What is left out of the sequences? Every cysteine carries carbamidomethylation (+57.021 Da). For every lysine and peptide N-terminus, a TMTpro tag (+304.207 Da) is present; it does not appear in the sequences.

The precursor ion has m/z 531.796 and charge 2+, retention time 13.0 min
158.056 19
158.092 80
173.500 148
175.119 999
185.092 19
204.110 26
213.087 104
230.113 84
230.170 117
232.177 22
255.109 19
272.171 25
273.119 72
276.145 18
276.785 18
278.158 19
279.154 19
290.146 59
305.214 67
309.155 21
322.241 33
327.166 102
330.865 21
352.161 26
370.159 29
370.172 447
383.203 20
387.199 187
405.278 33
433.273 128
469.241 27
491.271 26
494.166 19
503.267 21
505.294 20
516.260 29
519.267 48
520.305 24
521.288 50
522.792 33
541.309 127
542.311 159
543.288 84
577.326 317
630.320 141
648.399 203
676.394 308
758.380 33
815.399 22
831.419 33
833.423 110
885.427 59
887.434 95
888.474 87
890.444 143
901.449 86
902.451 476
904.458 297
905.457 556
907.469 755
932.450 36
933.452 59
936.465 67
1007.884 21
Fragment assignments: 175.119 is y1 +R, 290.146 is y2 +D, 387.199 is y3 +P, 543.288 is y5 +GV, 630.320 is y6 +S, 433.273 is b1 +Q, 520.305 is b2 +S, 577.326 is b3 +G, 676.394 is b4 +V, 888.474 is b6 +PD, 158.092 is y1-NH3, 273.119 is y2-NH3, 370.172 is y3-NH3, 469.241 is y4-NH3, 405.278 is a1, 648.399 is a4, 522.792 is p-H2O++, 185.092 is int. PD-CO, 213.087 is int. PD, 305.214 is cleaved tag
Likeliest peptide: QSGVPDR (near certain)
Formula: C38[13C]7H76N12[15N]2O15; Share of listed intensity explained: 45%; Bond coverage: 6 of 6

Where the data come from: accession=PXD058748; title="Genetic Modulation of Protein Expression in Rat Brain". The specimen is from Rattus norvegicus. Conditions of this sample: material: whole brain. The protease used was trypsin. Instrument: Orbitrap Fusion; fragmentation: HCD.